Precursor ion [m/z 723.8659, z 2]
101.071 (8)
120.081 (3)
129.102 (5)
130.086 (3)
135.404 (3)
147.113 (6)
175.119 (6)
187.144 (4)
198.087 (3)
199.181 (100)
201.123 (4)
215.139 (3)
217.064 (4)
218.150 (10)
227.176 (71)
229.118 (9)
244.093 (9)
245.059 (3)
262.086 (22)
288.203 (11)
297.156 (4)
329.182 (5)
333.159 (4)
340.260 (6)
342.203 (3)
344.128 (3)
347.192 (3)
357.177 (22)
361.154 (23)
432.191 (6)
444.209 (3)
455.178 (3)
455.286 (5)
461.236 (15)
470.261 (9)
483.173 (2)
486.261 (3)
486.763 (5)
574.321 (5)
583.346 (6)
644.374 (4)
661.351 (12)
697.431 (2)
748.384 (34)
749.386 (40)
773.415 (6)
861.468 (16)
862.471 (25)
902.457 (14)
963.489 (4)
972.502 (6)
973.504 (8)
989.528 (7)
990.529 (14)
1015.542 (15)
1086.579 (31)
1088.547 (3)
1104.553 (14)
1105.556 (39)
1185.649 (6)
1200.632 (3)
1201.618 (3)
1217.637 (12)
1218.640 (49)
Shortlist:
#1 M[+15.9949]NVALEELQDLR - 0.99
Molecular formula: C60H103N17O22S; Calculated mass: 1445.7184 Da; Explained intensity: 21%; Bond coverage: 8 of 11; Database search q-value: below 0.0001; Organism: Drosophila melanogaster; Order not fixed by the main ion series: M1-N2, L8-D10
Assignments: imm(Q) (101.071); y(1) (175.119); b(2)-CH4SO (198.087); b(2)-NH3 (245.059); b(2) (262.086); y(2) (288.203); b(3)-CH4SO (297.156); a(3) (333.159); b(3)-NH3 (344.128); b(3) (361.154); b(4) (432.191); y(5) (644.374); y(6) (773.415); y(7) (902.457); y(8) (1015.542); y(9) (1086.579); y(10) (1185.649)

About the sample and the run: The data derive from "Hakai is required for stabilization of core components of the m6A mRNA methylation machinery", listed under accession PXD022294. Sample species: Drosophila melanogaster. Digest: trypsin. Acquisition details: instrument Q Exactive Plus, fragmentation HCD.